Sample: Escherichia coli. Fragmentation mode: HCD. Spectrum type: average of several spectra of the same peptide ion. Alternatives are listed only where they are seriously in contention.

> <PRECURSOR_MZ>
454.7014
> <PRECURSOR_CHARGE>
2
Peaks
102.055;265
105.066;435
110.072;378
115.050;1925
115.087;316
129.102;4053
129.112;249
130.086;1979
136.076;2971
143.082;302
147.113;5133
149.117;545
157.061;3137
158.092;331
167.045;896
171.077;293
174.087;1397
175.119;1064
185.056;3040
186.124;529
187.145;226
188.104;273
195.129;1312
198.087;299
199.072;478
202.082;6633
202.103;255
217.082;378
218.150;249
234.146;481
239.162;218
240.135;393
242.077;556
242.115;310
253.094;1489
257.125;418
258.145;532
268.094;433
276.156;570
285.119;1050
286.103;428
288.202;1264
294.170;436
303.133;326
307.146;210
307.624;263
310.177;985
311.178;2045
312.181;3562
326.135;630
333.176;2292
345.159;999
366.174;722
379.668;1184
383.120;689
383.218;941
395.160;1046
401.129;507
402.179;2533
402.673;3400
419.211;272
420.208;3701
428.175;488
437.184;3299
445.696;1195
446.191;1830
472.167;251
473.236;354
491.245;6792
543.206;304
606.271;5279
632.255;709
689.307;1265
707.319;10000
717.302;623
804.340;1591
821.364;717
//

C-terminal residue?
K (lysine).

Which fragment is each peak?
ion	m/z
y1	147.11
y2	276.16
y3	333.18
y4	420.21
y5	491.25
y6	606.27
y7	707.32
y8	821.36
b2	202.08
b3	303.13
y1-H2O	129.10
y1-NH3	130.09
y2-H2O	258.15
y5-H2O	473.24
y7-H2O	689.31
y7-H2O++	345.16
y8-NH3	804.34
y8-H2O++	402.18
y8-NH3++	402.67
b2-NH3	185.06
b3-H2O	285.12
b3-NH3	286.10
b4-NH3	401.13
b5-NH3	472.17
a2	174.09
p-H2O++	445.70
p-NH3++	446.19
int(TD-H2O)	199.07
int(TD)	217.08
immonium E	102.06

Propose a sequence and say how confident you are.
{"SNTDASGEK": 0.99}

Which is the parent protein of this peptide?
Putative aga operon transcriptional repressor (agaR, P0ACK2), residues 2 to 10.

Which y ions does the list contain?
y1, y2, y3, y4, y5, y6, y7 and y8.

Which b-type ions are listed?
b2 and b3.